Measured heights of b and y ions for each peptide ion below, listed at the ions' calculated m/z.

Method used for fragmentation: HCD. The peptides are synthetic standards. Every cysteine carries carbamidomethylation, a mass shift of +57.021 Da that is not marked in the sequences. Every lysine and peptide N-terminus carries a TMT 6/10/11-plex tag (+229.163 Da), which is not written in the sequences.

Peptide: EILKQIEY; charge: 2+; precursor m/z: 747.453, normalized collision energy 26
359.213   120 = b1
471.823   110 = b4²⁺
472.297   100 = b2
535.852   290 = b5²⁺
552.266   10 = y4
585.381   90 = b3
592.394   590 = b6²⁺
656.916   1000 = b7²⁺
909.524   80 = y5
942.639   30 = b4
1022.608   70 = y6
1070.697   20 = b5
1135.692   90 = y7

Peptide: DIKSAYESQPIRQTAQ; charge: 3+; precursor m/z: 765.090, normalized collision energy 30
147.076   230 = y1
218.114   70 = y2
345.197   310 = b1
407.233   60 = y7²⁺
408.273   150 = b3²⁺
447.220   20 = y4
451.789   190 = b4²⁺
458.281   70 = b2
487.308   440 = b5²⁺
568.839   380 = b6²⁺
603.321   100 = y5
633.361   660 = b7²⁺
676.877   300 = b8²⁺
716.405   440 = y6
740.906   1000 = b9²⁺
789.432   30 = b10²⁺
813.458   480 = y7
845.974   100 = b11²⁺
918.494   60 = y14²⁺
924.025   40 = b12²⁺
941.516   60 = y8
973.608   10 = b5
975.036   150 = y15²⁺
988.054   20 = b13²⁺
1028.548   210 = y9
1038.578   40 = b14²⁺
1074.097   70 = b15²⁺
1136.672   10 = b6
1157.591   80 = y10
1265.714   20 = b7
1320.654   70 = y11
1391.691   20 = y12
1478.723   30 = y13
1480.805   30 = b9

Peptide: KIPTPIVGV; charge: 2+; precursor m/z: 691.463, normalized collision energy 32
175.108   30 = y2
274.176   60 = y3
449.810   290 = b4²⁺
484.313   90 = y5
498.336   20 = b5²⁺
554.878   1000 = b6²⁺
587.428   70 = b1
604.413   820 = b7²⁺
632.923   250 = b8²⁺
700.512   110 = b2
898.613   90 = b4
1108.749   40 = b6

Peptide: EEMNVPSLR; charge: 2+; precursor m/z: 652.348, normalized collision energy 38
175.119   970 = y1
288.203   90 = y2
359.213   340 = b1
375.235   30 = y3
472.288   380 = y4
488.255   370 = b2
571.356   80 = y5
619.296   280 = b3
685.399   90 = y6
733.339   1000 = b4
816.440   210 = y7
832.407   560 = b5
945.482   200 = y8
1016.492   100 = b7

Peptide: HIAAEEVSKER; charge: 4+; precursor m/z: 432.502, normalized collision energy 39
175.119   140 = y1
184.118   90 = b1²⁺
240.660   80 = b2²⁺
276.179   100 = b3²⁺
304.162   10 = y2
311.697   40 = b4²⁺
331.213   20 = y3²⁺
367.229   1000 = b1
374.729   80 = y4²⁺
376.219   10 = b5²⁺
424.264   160 = y5²⁺
480.313   120 = b2
488.785   200 = y6²⁺
551.350   70 = b3
553.306   200 = y7²⁺
588.825   400 = y8²⁺
622.387   30 = b4
624.343   240 = y9²⁺
748.451   20 = y4
751.430   10 = b5
847.520   10 = y5

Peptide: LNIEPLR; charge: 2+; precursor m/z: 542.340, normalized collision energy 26
175.119   590 = y1
343.254   150 = b1
385.256   900 = y3
457.297   110 = b2
514.298   80 = y4
570.381   160 = b3
627.382   60 = y5
699.424   1000 = b4
741.425   170 = y6
796.477   60 = b5
909.561   270 = b6

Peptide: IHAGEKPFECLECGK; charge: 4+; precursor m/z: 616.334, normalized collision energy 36
217.152   10 = y2²⁺
240.660   130 = b2²⁺
276.179   50 = b3²⁺
297.168   120 = y3²⁺
304.690   40 = b4²⁺
343.254   160 = b1
365.562   260 = b6³⁺
369.211   110 = b5²⁺
376.276   220 = y1
397.913   90 = b7³⁺
433.297   800 = y2
446.936   90 = b8³⁺
480.313   190 = b2
489.950   250 = b9³⁺
543.294   210 = b10³⁺
547.840   1000 = b6²⁺
551.350   70 = b3
580.988   20 = b11³⁺
593.328   960 = y3
608.372   30 = b4
669.900   110 = b8²⁺
722.370   490 = y4
734.422   340 = b9²⁺
737.414   90 = b5
814.437   210 = b10²⁺
835.455   80 = y5
863.457   20 = y10²⁺
870.979   60 = b11²⁺
935.500   70 = b12²⁺
995.485   30 = y6

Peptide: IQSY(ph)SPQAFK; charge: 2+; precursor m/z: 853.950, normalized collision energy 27
343.254   1000 = b1
376.276   830 = y1
471.313   560 = b2
523.344   570 = y2
558.345   160 = b3
594.381   460 = y3
682.826   100 = y9²⁺
801.375   160 = b4
819.493   530 = y5
888.407   330 = b5
906.525   280 = y6
1113.518   300 = b7
1149.554   90 = y7
1184.555   240 = b8
1236.586   410 = y8
1331.623   380 = b9
1364.645   150 = y9

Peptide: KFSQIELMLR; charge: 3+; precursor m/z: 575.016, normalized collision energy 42
175.119   950 = y1
288.203   120 = y2
294.218   160 = b1²⁺
367.752   90 = b2²⁺
411.268   200 = b3²⁺
419.243   60 = y3
475.297   680 = b4²⁺
531.839   320 = b5²⁺
532.328   510 = y4
587.428   80 = b1
596.361   1000 = b6²⁺
652.903   250 = b7²⁺
661.370   130 = y5
718.423   20 = b8²⁺
734.497   20 = b2
774.454   120 = y6
821.529   20 = b3
902.513   50 = y7
949.587   40 = b4
989.545   80 = y8
1136.613   100 = y9
1191.714   30 = b6

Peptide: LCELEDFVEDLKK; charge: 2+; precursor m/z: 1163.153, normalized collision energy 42
343.254   780 = b1
376.276   660 = y1
503.285   610 = b2
632.328   960 = b3
733.534   460 = y2
745.412   360 = b4
846.618   610 = y3
874.454   290 = b5
961.645   160 = y4
989.481   1000 = b6
1090.687   120 = y5
1136.550   180 = b7
1235.618   120 = b8
1336.824   110 = y7
1451.851   90 = y8
1479.688   100 = b10